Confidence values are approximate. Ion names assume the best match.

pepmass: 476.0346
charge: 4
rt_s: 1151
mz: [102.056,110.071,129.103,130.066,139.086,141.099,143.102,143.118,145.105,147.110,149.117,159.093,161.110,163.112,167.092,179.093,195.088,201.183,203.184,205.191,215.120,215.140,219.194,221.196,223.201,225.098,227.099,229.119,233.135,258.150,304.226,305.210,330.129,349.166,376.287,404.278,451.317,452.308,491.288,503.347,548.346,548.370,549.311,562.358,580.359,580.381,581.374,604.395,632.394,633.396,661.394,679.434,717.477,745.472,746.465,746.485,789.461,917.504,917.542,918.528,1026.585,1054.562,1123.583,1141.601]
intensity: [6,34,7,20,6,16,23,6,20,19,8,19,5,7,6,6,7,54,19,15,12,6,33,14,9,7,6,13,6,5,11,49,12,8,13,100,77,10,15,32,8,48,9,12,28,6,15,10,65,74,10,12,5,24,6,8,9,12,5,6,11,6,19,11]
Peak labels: 451.317 [y1], 548.370 [y2], 491.288 [b1], 661.394 [b3], 789.461 [b4], 917.504 [b6], 1054.562 [b7], 1141.601 [b8], 1123.583 [b8-H2O], 633.396 [a3], 110.071 [imm H], 159.093 [imm W], 305.210 [cleaved tag]
What it could be:
1) [+304.2054]-WGLQAGHSVLPK[+304.2054] (99%)
Modified residues: an iTRAQ 8-plex tag on the N-terminus and an iTRAQ 8-plex tag on K12; Formula: C74[13C]14H141N23[15N]2O21; Theoretical neutral mass: 1900.1144 Da; Bonds covered: 8 of 11; Measured neutral mass: 1900.109 Da; Order not shown by the fragments: G2-L3, A5-G6, V9-L10

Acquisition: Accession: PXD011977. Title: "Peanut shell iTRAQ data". Material from Arachis hypogaea was analysed. Sample details: run type: fraction series; material: shell; extract: high-pH reversed-phase peptide fraction; itraq channels: mixed treatment conditions. Digestion protease: trypsin. Measured on TripleTOF 5600.